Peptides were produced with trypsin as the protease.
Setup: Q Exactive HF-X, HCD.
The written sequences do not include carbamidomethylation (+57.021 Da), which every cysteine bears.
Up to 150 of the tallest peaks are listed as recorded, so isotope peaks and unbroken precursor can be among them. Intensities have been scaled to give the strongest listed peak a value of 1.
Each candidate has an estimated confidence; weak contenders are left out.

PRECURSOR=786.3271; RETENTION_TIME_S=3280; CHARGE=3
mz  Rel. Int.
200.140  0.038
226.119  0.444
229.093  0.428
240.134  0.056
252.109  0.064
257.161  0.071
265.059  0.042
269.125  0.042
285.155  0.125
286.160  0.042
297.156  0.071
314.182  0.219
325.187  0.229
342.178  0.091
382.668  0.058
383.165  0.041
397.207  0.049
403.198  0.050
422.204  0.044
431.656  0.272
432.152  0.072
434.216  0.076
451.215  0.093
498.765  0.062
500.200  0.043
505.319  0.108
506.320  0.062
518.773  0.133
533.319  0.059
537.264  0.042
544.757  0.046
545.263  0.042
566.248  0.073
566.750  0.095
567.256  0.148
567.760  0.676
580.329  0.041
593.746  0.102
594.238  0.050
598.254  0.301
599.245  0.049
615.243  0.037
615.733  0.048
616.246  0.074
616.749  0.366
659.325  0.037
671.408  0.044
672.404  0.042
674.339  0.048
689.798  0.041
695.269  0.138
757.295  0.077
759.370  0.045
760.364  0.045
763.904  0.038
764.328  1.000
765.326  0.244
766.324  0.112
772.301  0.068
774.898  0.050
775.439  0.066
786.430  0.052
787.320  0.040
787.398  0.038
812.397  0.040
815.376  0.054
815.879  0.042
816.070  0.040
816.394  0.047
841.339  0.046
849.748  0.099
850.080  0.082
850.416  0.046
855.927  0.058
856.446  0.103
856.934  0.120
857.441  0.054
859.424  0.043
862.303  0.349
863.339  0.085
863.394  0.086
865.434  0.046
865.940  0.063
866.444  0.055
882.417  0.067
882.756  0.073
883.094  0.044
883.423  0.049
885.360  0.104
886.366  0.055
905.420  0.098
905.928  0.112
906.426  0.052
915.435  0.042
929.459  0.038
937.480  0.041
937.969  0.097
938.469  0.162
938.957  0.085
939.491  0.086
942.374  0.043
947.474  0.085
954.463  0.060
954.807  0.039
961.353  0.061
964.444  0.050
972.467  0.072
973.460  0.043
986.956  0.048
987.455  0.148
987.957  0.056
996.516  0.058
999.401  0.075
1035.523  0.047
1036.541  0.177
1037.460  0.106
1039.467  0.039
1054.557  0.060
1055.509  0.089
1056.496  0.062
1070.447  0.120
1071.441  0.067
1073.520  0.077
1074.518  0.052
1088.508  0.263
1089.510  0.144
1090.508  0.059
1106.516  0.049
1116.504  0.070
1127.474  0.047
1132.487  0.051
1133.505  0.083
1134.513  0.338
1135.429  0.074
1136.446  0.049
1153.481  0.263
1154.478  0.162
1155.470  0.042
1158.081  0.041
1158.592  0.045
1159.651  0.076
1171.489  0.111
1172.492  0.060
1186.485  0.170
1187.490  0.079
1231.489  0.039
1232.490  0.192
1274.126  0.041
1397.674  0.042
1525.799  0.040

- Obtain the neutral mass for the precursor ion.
  M = (m/z − 1.00728) × 3 = 2355.959 Da.

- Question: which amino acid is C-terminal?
  Residue: arginine (R).

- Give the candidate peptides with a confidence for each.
  #1 NHLS(ph)PQQGGATPQVPS(ph)PCCR(+6) (confidence 99%)

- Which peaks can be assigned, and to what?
  598.254 y4, 862.303 y6, 431.656 y6^2, 1186.485 y9, 593.746 y9^2, 252.109 b2, 757.295 b6, 885.360 b7, 942.374 b8, 999.401 b9, 500.200 b9^2, 1070.447 b10, 1171.489 b11, 764.328 y6-H3PO4, 382.668 y6-H3PO4^2, 863.394 y7-H3PO4, 1088.508 y9-H3PO4, 544.757 y9-H3PO4^2, 434.216 b4-H3PO4, 659.325 b6-H3PO4, 451.215 b9-H3PO4^2, 972.467 b10-H3PO4, 1073.520 b11-H3PO4, 1153.481 b11-H2O, 537.264 b11-H3PO4^2, 689.798 b13-H2O^2, 1397.674 b14-H3PO4, 325.187 internal-PQV, 545.263 y9-H3PO4^2 M+1, 765.326 y6-H3PO4 M+1, 766.324 y6-H3PO4 M+2, 886.366 b7 M+1, 1071.441 b10 M+1, 1074.518 b11-H3PO4 M+1, 1089.510 y9-H3PO4 M+1, 1090.508 y9-H3PO4 M+2, 1154.478 b11-H2O M+1, 1172.492 b11 M+1, 1187.490 y9 M+1

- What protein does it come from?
  Sentrin-specific protease 3 (SENP3, Q9H4L4), residues 166 to 185.